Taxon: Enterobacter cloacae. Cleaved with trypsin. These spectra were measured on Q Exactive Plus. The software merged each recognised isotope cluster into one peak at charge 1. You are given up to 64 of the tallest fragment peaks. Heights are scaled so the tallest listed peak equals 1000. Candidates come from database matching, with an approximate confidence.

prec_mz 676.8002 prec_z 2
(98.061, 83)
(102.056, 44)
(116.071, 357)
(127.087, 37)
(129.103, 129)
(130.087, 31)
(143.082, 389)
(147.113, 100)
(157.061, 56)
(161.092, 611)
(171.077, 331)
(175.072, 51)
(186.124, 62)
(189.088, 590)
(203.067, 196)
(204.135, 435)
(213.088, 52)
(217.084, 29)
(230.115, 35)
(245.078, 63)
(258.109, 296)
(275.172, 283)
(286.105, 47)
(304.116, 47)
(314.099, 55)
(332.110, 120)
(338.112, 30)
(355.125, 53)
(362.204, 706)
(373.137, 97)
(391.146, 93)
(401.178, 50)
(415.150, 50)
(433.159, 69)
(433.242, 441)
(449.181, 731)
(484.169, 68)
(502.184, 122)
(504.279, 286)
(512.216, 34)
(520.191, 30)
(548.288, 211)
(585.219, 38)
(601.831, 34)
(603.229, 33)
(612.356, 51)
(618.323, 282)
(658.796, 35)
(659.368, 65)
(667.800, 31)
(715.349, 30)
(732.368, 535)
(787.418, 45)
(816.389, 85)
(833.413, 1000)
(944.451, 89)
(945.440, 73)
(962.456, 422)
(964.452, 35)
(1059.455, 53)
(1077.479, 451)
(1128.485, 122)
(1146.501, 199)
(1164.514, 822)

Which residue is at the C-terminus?
That is lysine (K).

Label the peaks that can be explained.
{"y1": 147.113, "y2": 204.135, "y3": 275.172, "y4": 362.204, "y5": 433.242, "y6": 504.279, "y7": 618.323, "y8": 732.368, "y9": 833.413, "y10": 962.456, "y11": 1077.479, "y12": 1164.514, "b2": 189.088, "b4": 391.146, "b5": 520.191, "y1-H2O": 129.103, "y1-NH3": 130.087, "y2-H2O": 186.124, "y9-NH3": 816.389, "y10-H2O": 944.451, "y12-H2O": 1146.501, "b2-H2O": 171.077, "b3-H2O": 258.109, "b4-H2O": 373.137, "b5-H2O": 502.184, "b6-H2O": 603.229, "a2": 161.092, "parent-H2O++": 667.800, "internal AA": 143.082, "internal SD-CO": 175.072, "internal SD": 203.067, "internal DE-CO": 217.084, "internal AAS": 230.115, "internal DE": 245.078, "internal TSD-H2O": 286.105, "internal TSD": 304.116, "internal SDE-H2O": 314.099, "internal SDE": 332.110, "internal TNNA": 401.178, "internal TSDE": 433.159, "imm(E)": 102.056}

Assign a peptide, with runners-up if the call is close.
STSDETNNAASAGK
Reliability: firm
Alternative assignments: none in contention

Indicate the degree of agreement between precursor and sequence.
Calculated m/z 676.7999 implies an error of +0.5 ppm.

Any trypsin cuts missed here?
None.

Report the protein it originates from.
Catalase-peroxidase (katG, A0A7H8UBD6), residues 2 to 15.

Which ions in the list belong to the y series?
y1, y2, y3, y4, y5, y6, y7, y8, y9, y10, y11 and y12.